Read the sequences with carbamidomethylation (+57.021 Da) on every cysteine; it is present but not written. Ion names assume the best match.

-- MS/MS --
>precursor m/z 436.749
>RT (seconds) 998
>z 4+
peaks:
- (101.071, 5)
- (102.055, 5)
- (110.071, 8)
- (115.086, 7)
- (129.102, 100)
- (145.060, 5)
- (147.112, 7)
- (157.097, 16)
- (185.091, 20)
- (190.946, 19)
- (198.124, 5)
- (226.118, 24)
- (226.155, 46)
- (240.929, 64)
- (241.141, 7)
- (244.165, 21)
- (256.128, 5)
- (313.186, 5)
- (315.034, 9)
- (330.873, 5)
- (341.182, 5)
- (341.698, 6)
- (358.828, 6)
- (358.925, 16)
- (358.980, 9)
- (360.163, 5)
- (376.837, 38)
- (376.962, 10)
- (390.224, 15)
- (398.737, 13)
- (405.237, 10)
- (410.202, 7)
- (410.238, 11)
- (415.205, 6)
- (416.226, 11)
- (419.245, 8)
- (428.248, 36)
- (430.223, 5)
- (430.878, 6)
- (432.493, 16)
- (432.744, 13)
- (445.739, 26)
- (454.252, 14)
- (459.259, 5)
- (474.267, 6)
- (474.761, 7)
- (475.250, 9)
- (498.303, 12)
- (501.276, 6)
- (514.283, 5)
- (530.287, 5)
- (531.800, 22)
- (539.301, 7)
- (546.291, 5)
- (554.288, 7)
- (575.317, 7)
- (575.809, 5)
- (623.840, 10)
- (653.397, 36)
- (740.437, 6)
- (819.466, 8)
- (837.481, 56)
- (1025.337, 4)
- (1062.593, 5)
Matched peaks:
ion	m/z
y1 +K	147.112
y2 +P	244.165
y4 +PS	428.248
y6 +PK	653.397
y7 +S	740.437
y8 +P	837.481
y8(2+)	419.245
y10 +PQ	1062.593
y10(2+)	531.800
y11(2+) +S	575.317
y12(2+) +P	623.840
y12(3+)	416.226
y16(3+)	539.301
b5	498.303
b7(2+) +PS	341.698
b8(2+) +P	390.224
b9(2+) +Q	454.252
b11(2+) +PS	546.291
y1-18	129.102
y2-18	226.155
y3-18	313.186
y3-18(2+)	157.097
y4-18	410.238
y8-18	819.466
y9-18(2+)	474.267
y9-17(2+)	474.761
b3-17	256.128
b5-17(2+)	241.141
b9-17(2+)	445.739
prec-17(4+)	432.493
int GS	145.060
int SP	185.091
int PQ-28	198.124
int PQ	226.118
int PSPQ	410.202
Imm-Q	101.071
prec-17(4+) isotope	432.744
Top candidate: KGSPKPSPQPSPKPSPK [very strong]
PTMs: none
Intensity explained: 68%
Backbone bonds with an ion: 11 of 16
Protein's organism: Homo sapiens
Residues whose order the peaks leave open: G2-K5, P12-K13, P14-S15

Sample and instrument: The sample analysed here came from Homo sapiens. Fragmentation mode: HCD.